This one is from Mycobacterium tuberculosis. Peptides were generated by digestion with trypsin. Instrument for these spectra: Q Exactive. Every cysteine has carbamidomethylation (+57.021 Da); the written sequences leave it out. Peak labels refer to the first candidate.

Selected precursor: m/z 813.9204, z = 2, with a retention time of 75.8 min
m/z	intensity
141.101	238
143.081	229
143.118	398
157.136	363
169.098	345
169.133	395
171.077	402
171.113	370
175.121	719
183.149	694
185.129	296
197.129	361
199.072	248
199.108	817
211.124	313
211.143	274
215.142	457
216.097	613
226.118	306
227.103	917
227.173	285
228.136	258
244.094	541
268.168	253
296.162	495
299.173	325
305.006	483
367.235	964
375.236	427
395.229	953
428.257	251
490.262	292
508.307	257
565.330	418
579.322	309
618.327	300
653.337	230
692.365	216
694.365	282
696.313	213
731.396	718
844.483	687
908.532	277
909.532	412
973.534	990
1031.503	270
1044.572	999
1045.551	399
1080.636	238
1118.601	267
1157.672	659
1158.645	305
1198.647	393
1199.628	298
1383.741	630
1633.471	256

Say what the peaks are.
175.121 is y1 +R | 375.236 is y3 +SL | 490.262 is y4 +D | 618.327 is y5 +Q | 731.396 is y6 +L | 844.483 is y7 +L | 973.534 is y8 +E | 1044.572 is y9 +A | 1157.672 is y10 +L | 579.322 is y10^2+ | 1383.741 is y12 +PE | 692.365 is y12^2+ | 244.094 is b2 +NE | 216.097 is a2

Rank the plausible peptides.
NEPELAELLQDSLR (confidence 99%)

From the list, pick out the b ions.
b2.

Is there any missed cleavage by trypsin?
None present.